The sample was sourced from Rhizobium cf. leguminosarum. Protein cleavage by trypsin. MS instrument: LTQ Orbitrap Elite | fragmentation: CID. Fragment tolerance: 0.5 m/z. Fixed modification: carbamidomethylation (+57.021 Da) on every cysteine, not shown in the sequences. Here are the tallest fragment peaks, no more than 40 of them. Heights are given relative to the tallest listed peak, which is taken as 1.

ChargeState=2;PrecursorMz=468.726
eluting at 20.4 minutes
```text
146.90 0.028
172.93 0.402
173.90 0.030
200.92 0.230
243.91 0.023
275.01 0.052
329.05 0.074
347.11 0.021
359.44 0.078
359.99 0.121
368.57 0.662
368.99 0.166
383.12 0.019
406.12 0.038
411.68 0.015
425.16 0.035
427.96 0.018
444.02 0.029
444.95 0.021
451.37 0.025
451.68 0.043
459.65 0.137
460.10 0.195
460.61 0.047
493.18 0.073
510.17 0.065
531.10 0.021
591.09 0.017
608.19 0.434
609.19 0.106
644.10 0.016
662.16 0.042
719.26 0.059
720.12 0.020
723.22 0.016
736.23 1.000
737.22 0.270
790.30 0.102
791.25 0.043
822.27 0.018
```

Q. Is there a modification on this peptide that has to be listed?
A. No.

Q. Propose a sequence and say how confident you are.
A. SLQDSMQK (confident, 99%)

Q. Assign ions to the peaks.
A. y1 (146.90) | a2 (172.93) | b2 (200.92) | y2 (275.01) | b3 (329.05) | y6 2+ (368.57) | y3 (406.12) | y7 2+ (425.16) | b4 (444.02) | precursor-H2O 2+ (459.65) | y4 (493.18) | b5 (531.10) | y5 (608.19) | y5 M+1 (609.19) | b6 (662.16) | y6-NH3 (719.26) | y6-NH3 M+1 (720.12) | y6 (736.23) | y6 M+1 (737.22) | b7 (790.30) | b7 M+1 (791.25)

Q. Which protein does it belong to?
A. Invasion protein IalB (GGE66_005368, A0A7Z0DU87, Rhizobium leguminosarum), residues 195 to 202; it is shared, with other genes numbering 5.

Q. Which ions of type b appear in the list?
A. b2, b3, b4, b5, b6 and b7.

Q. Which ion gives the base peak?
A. m/z 736.23 represents y6, namely the last 6 residues (QDSMQK), charge 1+.

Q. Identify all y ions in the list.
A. y1, y2, y3, y4, y5, y6 and y7.